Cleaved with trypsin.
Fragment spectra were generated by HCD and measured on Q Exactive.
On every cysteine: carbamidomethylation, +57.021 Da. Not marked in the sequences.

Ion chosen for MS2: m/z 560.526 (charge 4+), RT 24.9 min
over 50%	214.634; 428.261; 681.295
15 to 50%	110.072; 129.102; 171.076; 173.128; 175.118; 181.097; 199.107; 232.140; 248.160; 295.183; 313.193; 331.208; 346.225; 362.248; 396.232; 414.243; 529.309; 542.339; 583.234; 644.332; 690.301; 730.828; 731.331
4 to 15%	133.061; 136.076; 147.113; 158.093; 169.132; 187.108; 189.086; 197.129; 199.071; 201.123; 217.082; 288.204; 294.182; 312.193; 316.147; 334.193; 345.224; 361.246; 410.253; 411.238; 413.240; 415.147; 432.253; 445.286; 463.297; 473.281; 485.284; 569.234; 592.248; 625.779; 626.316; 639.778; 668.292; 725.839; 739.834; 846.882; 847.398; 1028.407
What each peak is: 175.118 is y(1)+, 232.140 is y(2)+, 331.208 is y(3)+, 428.261 is y(4)+, 214.634 is y(4)++, 529.309 is y(5)+, 644.332 is y(6)+, 217.082 is b(2)+, 158.093 is y(1)-NH3+, 410.253 is y(4)-H2O+, 411.238 is y(4)-NH3+, 199.071 is b(2)-H2O+, 415.147 is b(4)-H2O+, 1028.407 is b(9)-H2O+, 583.234 is b(10)-H2O++, 639.778 is b(11)-H2O++, 690.301 is b(12)-H2O++, 739.834 is b(13)-H2O++, 846.882 is b(15)-H2O++, 189.086 is a(2)+, 169.132 is int PV-CO, 173.128 is int TV-CO, 181.097 is int TP-H2O, 197.129 is int PV, 199.107 is int TP, 201.123 is int TV, 316.147 is int VDT, 110.072 is immonium H, 136.076 is immonium Y
Candidates: {"ESDTYQHGQHLTVVDTPVGR": "90%"}
PTMs: none | Calculated monoisotopic mass: 2238.0665 Da | Intensity explained: 53% | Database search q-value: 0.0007 | Order not fixed by the main ion series: E1-S2, D3-V14